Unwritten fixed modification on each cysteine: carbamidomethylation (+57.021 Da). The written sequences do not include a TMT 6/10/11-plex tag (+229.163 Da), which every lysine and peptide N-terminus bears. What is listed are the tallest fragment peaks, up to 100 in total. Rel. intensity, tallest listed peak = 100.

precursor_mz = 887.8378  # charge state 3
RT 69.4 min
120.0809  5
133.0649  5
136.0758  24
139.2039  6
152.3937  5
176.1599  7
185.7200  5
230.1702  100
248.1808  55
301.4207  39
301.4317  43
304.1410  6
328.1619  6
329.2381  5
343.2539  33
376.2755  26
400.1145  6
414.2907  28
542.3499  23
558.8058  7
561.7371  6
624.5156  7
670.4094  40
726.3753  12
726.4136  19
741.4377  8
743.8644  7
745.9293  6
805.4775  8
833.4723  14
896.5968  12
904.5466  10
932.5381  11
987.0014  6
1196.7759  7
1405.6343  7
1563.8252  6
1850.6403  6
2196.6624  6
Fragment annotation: y1 376.2755 | y3 896.5968 | y8²⁺ 741.4377 | b1 343.2539 | b2 414.2907 | b3 542.3499 | b4 670.4094 | b5 833.4723 | b6 932.5381 | a5 805.4775 | a6 904.5466 | internal AQQ 328.1619 | Imm-Y 136.0758 | whole tag 230.1702
Peptide matches: {"LAQQYVM[Oxidation]TSLQQEYKK": 0.99}
Mods: oxidation on M7 | Protein match: Focal adhesion kinase 1 (Ptk2, P34152) | Protein positions: 1003-1018 | Species: Mus musculus | Measured neutral mass: 2660.492 Da

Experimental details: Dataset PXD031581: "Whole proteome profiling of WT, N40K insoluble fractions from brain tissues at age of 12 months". The material is from Mus musculus. Sample conditions: run type: fraction series; material: hippocampus; time: 12 months of age; extract: RIPA-insoluble fraction (8 M urea, 2% SDS); tmt mix: wild type and N40K transgenic; fraction: 30. Proteins were cut into peptides with trypsin. Instrument: Q Exactive HF, HCD.